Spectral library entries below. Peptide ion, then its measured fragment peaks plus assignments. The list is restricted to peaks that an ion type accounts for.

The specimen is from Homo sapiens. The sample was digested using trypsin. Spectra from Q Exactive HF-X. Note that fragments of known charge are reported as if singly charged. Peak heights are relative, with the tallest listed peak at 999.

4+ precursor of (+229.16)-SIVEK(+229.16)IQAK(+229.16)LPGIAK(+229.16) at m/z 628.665
230.171,741 (tag ion) | 317.203,99 (b1) | 376.277,234 (y1) | 402.292,34 (a2) | 430.288,83 (b2) | 447.314,168 (y2) | 529.356,59 (b3) | 560.398,39 (y3)
617.420,56 (y4) | 658.399,62 (b4) | 714.474,518 (y5) | 827.558,88 (y6) | 1015.658,85 (b5) | 1100.748,35 (a6) | 1128.742,68 (b6) | 1327.840,70 (b8)
1383.912,47 (y9) | 1657.102,69 (a9) | 1685.098,214 (b9) | 1770.188,153 (a10) | 1798.182,124 (b10) | 1952.258,65 (b12) | 2511.647,999 (parent)
Match probability: 99%

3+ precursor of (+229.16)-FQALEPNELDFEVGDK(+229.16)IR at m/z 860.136
101.071,54 (immonium Q) | 102.055,76 (immonium E) | 120.081,207 (immonium F) | 175.120,187 (y1) | 212.104,122 (int PN) | 230.171,999 (tag ion) | 244.094,39 (int NE) | 288.204,44 (y2)
341.147,116 (int EPN) | 349.245,60 (a1) | 377.240,138 (b1) | 505.299,176 (b2) | 548.342,52 (a3) | 569.259,54 (int PNELD) | 576.336,246 (b3) | 645.463,274 (y3)
689.421,197 (b4) | 790.469,41 (a5) | 817.513,69 (y5) | 818.465,443 (b5) | 916.581,153 (y6) | 1045.625,39 (y7) | 1158.604,44 (b8) | 1192.694,318 (y8)
1307.720,96 (y9) | 1386.719,35 (b10) | 1420.804,62 (y10) | 1760.945,208 (y13)
Match probability: 99%

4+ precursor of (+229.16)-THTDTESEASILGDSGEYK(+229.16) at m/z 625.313
102.055,244 (immonium E) | 110.072,171 (immonium H) | 136.076,584 (immonium Y) | 141.066,55 (int AS-H2O) | 145.061,87 (int SG) | 159.077,82 (int AS) | 187.072,93 (int GE) | 199.072,70 (int TD-H2O)
217.083,101 (int TD) | 230.171,726 (tag ion) | 270.108,60 (int SEA-H2O) | 274.104,83 (int SGE) | 286.141,67 (int LGD) | 288.120,101 (int SEA) | 376.277,998 (y1) | 468.278,122 (b2)
539.341,908 (y2) | 569.326,64 (b3) | 668.384,154 (y3) | 684.354,384 (b4) | 725.406,262 (y4) | 767.391,182 (b5-H2O) | 785.401,213 (b5) | 812.439,115 (y5)
886.449,110 (a6) | 896.433,229 (b6-H2O) | 914.444,656 (b6) | 965.454,77 (y16(2+)) | 966.483,63 (y7-H2O) | 983.466,567 (b7-H2O) | 984.486,154 (y7) | 1001.476,443 (b7)
1084.514,82 (y18(2+)) | 1102.524,146 (a8) | 1112.509,591 (b8-H2O) | 1130.520,664 (b8) | 1183.547,93 (b9-H2O) | 1201.558,497 (b9) | 1270.578,999 (b10-H2O) | 1288.591,196 (b10)
Match probability: 99%